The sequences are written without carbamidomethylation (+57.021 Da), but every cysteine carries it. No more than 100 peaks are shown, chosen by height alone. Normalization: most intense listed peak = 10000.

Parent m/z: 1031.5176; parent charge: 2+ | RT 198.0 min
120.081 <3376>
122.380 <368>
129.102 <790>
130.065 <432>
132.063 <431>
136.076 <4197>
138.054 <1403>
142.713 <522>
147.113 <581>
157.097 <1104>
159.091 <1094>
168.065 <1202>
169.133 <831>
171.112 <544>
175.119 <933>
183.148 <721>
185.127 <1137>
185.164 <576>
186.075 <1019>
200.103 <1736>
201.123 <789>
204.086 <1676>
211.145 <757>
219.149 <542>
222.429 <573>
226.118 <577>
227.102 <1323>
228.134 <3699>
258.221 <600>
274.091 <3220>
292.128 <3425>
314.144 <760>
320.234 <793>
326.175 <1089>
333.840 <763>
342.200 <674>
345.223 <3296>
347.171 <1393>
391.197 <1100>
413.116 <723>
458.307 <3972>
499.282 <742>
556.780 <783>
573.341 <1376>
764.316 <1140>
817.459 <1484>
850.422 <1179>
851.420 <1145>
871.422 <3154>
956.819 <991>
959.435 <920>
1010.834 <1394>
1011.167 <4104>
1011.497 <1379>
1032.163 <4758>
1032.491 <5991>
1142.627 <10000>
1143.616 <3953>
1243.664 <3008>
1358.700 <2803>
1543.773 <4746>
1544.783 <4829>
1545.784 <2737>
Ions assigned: 175.119 y1, 345.223 y3, 458.307 y4, 817.459 y7, 1142.627 y10, 1243.664 y11, 1358.700 y12, 1543.773 y14, 157.097 b1, 228.134 b2, 391.197 b3, 129.102 a1, 171.112 IG internal, 227.102 PE internal, 292.128 YQ internal, 314.144 QGQ internal, 342.200 EVL internal, 136.076 immonium Y, 1544.783 y14 13C, 1545.784 y14 13C2
Leading candidate: (+43.01)-LAYQGQDTPEVLMDIGLR (almost certain)
Mods: carbamylation on the N-terminus; Chemical formula: C89H144N24O30S; Mass error: +0.3 ppm; Source protein: Tyrosine-protein kinase receptor UFO (AXL, P30530); Position in protein: 369-386; Taxon: Homo sapiens; Measured neutral mass: 2061.021 Da; Order taken from the database: G5-Q6, P9-V11, L12-D14, G16-L17

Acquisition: Sample: Homo sapiens. Digested with trypsin. Fragmentation was done with HCD.